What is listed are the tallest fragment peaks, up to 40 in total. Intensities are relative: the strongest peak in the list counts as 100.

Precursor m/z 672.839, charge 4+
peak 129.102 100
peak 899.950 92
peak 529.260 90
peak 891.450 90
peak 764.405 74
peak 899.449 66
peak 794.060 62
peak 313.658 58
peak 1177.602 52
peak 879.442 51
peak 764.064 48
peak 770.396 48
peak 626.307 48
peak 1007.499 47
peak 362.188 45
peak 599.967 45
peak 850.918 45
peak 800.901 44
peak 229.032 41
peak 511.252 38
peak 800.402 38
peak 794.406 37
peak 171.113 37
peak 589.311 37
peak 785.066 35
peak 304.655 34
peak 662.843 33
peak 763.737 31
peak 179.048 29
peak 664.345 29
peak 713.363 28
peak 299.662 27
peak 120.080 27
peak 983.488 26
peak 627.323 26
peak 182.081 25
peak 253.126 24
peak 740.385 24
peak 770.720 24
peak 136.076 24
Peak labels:
- y2 +PH, 253.13
- y7, 764.41
- y8 +D, 879.44
- y9 +Q, 1007.50
- y11 +GL, 1177.60
- y11^2+, 589.31
- y12^2+ +F, 662.84
- y13^2+ +T, 713.36
- y15^2+ +SS, 800.40
- y16^2+ +T, 850.92
- y17^2+ +P, 899.45
- y17^3+, 599.97
- y19^2+ +PA, 983.49
- b5, 529.26
- b6 +P, 626.31
- b6^2+, 313.66
- b7^2+ +P, 362.19
- b9 +PA, 891.45
- b5-H2O, 511.25
- b6-H2O^2+, 304.66
- int(GL), 171.11
- Imm-F, 120.08
- y15^2+ isotope, 800.90
- y17^2+ isotope, 899.95
Top candidate: KEPSSPPPAPTSSTFGLQDGNLRAPH
Reliability: 99%
Modifications: none
Backbone bonds with an ion: 13 of 25
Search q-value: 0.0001
Protein match: MICOS complex subunit MIC25 (CHCHD6, Q9BRQ6)
Protein's organism: Homo sapiens

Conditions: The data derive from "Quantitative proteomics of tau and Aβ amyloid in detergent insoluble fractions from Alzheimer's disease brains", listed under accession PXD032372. This sample is of Homo sapiens origin. Conditions of this sample: material: frontal cortex; clinical group: Alzheimer's disease. Protease used: Lys-N. Note that the data were acquired on Orbitrap Eclipse with HCD fragmentation.